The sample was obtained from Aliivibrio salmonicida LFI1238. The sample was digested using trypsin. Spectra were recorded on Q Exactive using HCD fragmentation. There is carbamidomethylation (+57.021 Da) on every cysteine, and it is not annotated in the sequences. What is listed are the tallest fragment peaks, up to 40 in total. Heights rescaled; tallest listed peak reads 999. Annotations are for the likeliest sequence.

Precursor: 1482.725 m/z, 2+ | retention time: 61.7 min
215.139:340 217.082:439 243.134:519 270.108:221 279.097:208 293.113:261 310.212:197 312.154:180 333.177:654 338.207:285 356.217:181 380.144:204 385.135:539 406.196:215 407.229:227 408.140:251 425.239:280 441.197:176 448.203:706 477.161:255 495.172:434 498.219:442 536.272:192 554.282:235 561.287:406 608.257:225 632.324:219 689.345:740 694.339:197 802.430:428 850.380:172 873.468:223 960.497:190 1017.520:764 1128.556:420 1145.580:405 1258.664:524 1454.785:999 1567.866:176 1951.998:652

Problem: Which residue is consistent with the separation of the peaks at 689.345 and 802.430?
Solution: That is a gap of 113.085, so it matches leucine or isoleucine (L/I) (residue mass 113.084).

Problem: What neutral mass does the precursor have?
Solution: The expression (m/z − 1.00728) × 2 evaluates to 2963.435 Da.

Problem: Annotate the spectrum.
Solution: y15 (1454.785) | y11 (1017.520) | y7 (689.345) | y4 (448.203) | y3 (333.177) | y20 (1951.998) | int PGDD (385.135) | y13 (1258.664) | b2 (243.134) | int PGDDL (498.219) | int SE (217.082) | int SEYD (495.172) | y8 (802.430) | y12-17 (1128.556) | y5 (561.287) | y12 (1145.580) | a2 (215.139) | b3-18 (338.207) | b4-18 (425.239) | int EY (293.113) | int EYD (408.140) | b5-18 (554.282) | y9 (873.468) | int PGD (270.108) | y6 (632.324) | int YD (279.097) | int SEY (380.144) | int LPV (310.212) | y10 (960.497) | b3 (356.217) | int DDLP (441.197) | y16 (1567.866) | b7 (850.380)

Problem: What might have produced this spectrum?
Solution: ELLSEYDYPGDDLPVIQGSALGALN[Deamidated]GEK
Est. probability: 99%

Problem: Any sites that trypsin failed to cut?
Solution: Zero.